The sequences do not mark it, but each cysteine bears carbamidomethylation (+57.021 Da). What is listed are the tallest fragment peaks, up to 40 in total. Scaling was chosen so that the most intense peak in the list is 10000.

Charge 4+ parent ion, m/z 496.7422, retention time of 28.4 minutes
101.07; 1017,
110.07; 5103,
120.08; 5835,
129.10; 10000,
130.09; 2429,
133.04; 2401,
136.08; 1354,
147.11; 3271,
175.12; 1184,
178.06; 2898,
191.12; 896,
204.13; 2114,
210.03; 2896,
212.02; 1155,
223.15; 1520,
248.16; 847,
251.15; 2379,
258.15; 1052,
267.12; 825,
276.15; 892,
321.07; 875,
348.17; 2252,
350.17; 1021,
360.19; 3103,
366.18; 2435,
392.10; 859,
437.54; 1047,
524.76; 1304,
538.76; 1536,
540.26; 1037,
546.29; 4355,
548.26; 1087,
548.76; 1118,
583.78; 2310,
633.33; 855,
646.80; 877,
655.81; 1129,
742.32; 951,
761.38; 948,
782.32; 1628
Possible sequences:
  HLDTKENTHFSQPNSTK, very high, 99%
Modifications: none | Chemical formula: C84H130N26O30 | Monoisotopic mass: 1982.9446 Da | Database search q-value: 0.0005 | Taxon: Mus musculus | Observed mass: 1982.940 Da
Ion assignments:
Imm-Q	101.07
Imm-H	110.07
Imm-F	120.08
y(1)-H2O	129.10
y(1)-NH3	130.09
y(1)	147.11
a(2)	223.15
y(2)	248.16
b(2)	251.15
internal KE	258.15
b(3)-H2O	348.17
b(3)	366.18
b(11) 3+	437.54
b(9) 2+	538.76
y(14) 3+	540.26
y(5)	546.29
b(11)-H2O 2+	646.80
b(11) 2+	655.81
y(7)	761.38

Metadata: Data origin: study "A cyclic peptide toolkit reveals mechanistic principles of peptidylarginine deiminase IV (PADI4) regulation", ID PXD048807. The sample is from Mus musculus. The sample: strain: E14 mouse embryonic stem cells; material: cell lysate; genotype: stable expression of human PADI4; extract: cyclic peptide pull-down. The digesting enzyme was trypsin. Acquired on Q Exactive with HCD.